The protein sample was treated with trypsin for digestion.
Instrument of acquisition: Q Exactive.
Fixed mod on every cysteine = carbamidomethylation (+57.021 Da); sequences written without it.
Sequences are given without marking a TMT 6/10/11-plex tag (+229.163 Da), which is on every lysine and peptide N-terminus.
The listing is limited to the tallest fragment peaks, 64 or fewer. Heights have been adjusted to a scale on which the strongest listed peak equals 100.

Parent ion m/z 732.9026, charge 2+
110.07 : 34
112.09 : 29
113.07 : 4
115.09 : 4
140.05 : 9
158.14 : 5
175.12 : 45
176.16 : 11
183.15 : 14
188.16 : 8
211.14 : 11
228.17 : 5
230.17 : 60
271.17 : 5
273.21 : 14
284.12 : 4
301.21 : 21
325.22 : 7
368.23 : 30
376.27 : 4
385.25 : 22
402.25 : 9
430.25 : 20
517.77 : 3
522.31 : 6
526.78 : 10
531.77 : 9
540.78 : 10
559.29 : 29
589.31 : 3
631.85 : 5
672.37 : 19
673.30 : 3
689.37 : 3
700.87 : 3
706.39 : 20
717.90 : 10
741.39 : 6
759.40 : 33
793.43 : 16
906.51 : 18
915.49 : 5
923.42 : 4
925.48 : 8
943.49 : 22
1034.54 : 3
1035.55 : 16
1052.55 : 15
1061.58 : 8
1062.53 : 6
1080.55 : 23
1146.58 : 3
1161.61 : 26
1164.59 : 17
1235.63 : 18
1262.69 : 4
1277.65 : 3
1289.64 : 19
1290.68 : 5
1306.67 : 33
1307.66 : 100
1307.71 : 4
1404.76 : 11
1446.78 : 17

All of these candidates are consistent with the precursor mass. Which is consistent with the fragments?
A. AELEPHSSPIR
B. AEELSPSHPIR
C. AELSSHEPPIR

Best fit: B

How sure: almost certain, 99%
Interpreted peaks: 110.07 imm H, 112.09 imm R-NH3, 175.12 y1, 183.15 internal PI-CO, 211.14 internal PI, 230.17 tag ion, 271.17 y2-NH3, 273.21 a1, 301.21 b1, 368.23 y3-NH3, 385.25 y3, 402.25 a2, 430.25 b2, 522.31 y4, 531.77 b8-H2O^2, 540.78 b8^2, 559.29 b3, 589.31 b9^2, 672.37 b4, 689.37 y6-NH3, 706.39 y6, 741.39 b5-H2O, 759.40 b5, 793.43 y7, 906.51 y8, 915.49 a7, 925.48 b7-H2O, 943.49 b7, 1035.55 y9, 1052.55 a8, 1062.53 b8-H2O, 1080.55 b8, 1146.58 y10-H2O, 1164.59 y10, 1262.69 a10, 1290.68 b10